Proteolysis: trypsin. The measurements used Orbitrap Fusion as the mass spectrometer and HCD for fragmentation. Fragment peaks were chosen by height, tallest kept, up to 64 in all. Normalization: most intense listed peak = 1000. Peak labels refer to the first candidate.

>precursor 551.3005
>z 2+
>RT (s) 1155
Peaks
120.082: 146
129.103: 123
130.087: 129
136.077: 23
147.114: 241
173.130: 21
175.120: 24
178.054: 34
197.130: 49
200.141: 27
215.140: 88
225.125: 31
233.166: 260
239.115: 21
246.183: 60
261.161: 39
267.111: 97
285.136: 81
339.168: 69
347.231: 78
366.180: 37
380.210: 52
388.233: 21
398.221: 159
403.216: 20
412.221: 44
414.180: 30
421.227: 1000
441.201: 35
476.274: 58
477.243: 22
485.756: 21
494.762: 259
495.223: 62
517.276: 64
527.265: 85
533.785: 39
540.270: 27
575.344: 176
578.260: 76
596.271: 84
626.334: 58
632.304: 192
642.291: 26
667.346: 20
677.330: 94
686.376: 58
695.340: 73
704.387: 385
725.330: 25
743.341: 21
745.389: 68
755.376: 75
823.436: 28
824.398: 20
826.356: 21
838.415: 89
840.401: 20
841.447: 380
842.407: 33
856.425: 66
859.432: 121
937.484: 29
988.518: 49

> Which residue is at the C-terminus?
Lysine [K].

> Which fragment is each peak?
y1 at 147.114, y2 at 246.183, y3 at 347.231, y4 at 476.274, y5 at 575.344, y6 at 704.387, y7 at 841.447, y7++ at 421.227, y8 at 988.518, y8++ at 494.762, b2 at 261.161, b3 at 398.221, b4 at 527.265, b5 at 626.334, b6 at 755.376, b7 at 856.425, y1-H2O at 129.103, y1-NH3 at 130.087, y6-H2O at 686.376, y7-H2O at 823.436, y7-H2O++ at 412.221, y8-H2O++ at 485.756, b3-H2O at 380.210, b7-H2O at 838.415, b8-H2O at 937.484, a2 at 233.166, internal HE-CO at 239.115, internal HE at 267.111, internal FH at 285.136, internal HEV at 366.180, internal FHE at 414.180, internal HEVE at 495.223, imm F at 120.082

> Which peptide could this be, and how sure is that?
LFHEVETVK
Estimated confidence: 99%
Runners-up: none
Looks chimeric with: ELNIDENVR, charge 2, m/z 551.28; its peaks: y1 at 175.120, y3 at 388.233, y4 at 517.276, y5 at 632.304, y6 at 745.389, y7 at 859.432